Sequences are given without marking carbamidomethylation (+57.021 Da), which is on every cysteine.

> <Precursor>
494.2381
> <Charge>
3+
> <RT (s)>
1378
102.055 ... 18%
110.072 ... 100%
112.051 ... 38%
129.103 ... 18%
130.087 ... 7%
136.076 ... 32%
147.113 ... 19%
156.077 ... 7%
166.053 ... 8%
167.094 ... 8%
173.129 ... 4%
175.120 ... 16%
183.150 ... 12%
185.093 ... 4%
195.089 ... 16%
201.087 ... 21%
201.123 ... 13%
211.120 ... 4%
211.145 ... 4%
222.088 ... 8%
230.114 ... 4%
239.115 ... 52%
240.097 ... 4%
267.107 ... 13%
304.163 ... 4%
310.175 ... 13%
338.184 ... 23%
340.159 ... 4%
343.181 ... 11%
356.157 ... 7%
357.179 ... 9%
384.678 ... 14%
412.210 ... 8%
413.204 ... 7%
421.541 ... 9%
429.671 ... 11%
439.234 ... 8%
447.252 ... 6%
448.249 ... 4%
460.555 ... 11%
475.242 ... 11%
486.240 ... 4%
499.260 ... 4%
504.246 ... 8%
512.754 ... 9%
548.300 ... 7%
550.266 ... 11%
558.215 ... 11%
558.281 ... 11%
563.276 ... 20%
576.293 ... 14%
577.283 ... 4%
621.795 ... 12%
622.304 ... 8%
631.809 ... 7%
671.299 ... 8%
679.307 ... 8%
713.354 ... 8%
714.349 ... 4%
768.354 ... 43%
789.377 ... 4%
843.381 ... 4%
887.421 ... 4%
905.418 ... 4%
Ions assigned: y3 = 356.16 | y5 = 558.22 | y6 = 671.30 | y7 = 768.35 | y7(2+) = 384.68 | y8 = 905.42 | y11(2+) = 621.80 | y12(3+) = 460.56 | b2 = 239.12 | b3 = 338.18 | b4 = 439.23 | b5 = 576.29 | b6 = 713.35 | b6(2+) = 357.18 | b10(2+) = 563.28 | b11(2+) = 631.81 | y2-H2O = 201.09 | b5-H2O = 558.28 | a2 = 211.12 | a5 = 548.30 | internal VT-CO = 173.13 | internal PI-CO = 183.15 | internal VT = 201.12 | internal PI = 211.15 | internal HE = 267.11 | internal PISD = 413.20 | internal HVTH = 475.24 | internal PISDH = 550.27 | internal PISDHE = 679.31 | imm. E = 102.06 | imm. H = 110.07
Best match: THVTHHPISDHEA
Confidence: 50%
Alternative assignments: THVTHHPLSDHEA, 50%
The sequence fits with Ile and with Leu.
Observed mass: 1479.692 Da

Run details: The sample was obtained from Homo sapiens. Experimental condition: material: colorectal tissue, microdissected cells (FFPE); clinical group: normal mucosa. Fragmentation = HCD.